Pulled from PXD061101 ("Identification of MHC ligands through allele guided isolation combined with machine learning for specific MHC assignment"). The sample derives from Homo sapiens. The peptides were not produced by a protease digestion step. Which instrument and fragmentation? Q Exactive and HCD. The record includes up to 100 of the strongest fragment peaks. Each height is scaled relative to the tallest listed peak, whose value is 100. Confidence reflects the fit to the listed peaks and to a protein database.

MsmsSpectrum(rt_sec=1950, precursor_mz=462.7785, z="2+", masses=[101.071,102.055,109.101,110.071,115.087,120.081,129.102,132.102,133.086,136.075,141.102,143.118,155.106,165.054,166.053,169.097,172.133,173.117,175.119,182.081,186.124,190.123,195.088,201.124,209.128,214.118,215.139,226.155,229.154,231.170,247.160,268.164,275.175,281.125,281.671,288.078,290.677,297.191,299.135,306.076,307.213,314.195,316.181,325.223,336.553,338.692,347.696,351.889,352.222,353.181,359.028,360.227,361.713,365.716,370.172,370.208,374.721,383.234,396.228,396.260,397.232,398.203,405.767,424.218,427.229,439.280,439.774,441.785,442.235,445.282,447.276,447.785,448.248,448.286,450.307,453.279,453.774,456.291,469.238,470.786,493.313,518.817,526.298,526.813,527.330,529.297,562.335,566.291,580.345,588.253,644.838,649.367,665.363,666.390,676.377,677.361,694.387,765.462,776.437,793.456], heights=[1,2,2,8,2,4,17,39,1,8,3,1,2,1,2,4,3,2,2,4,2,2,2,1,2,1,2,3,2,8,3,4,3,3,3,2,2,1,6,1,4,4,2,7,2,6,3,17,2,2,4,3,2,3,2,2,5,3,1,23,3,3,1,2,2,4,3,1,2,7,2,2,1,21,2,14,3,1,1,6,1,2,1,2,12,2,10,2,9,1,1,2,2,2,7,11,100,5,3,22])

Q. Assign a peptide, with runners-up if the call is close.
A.
1) KPVAPSNVL, probability 99%

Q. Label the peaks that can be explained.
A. 132.102 (y1), 141.102 (internal-AP-28), 169.097 (internal-AP), 186.124 (internal-NV-28), 190.123 (b4-17^2), 209.128 (b2-17), 214.118 (internal-NV), 226.155 (b2), 231.170 (y2), 247.160 (b5^2), 268.164 (internal-PVA), 281.125 (internal-PSN-18), 281.671 (b6-18^2), 290.677 (b6^2), 299.135 (internal-PSN), 307.213 (b3-18), 325.223 (b3), 338.692 (b7-18^2), 347.696 (b7^2), 370.172 (internal-APSN), 396.260 (b4), 397.232 (b8^2), 398.203 (internal-PSNV), 453.774 (parent-18^2), 493.313 (b5), 529.297 (y5), 562.335 (b6-18), 566.291 (internal-PVAPSN), 580.345 (b6), 666.390 (a7), 676.377 (b7-18), 677.361 (b7-17), 694.387 (b7), 765.462 (a8), 793.456 (b8)

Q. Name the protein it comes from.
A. DNA-directed RNA polymerase III subunit RPC5 (POLR3E, Q9NVU0), residues 260 to 268.

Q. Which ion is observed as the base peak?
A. m/z 694.387 is labelled b7, which refers to the first 7 residues (KPVAPSN), charge 1+.

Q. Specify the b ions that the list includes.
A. b2, b3, b4, b5, b6, b7 and b8.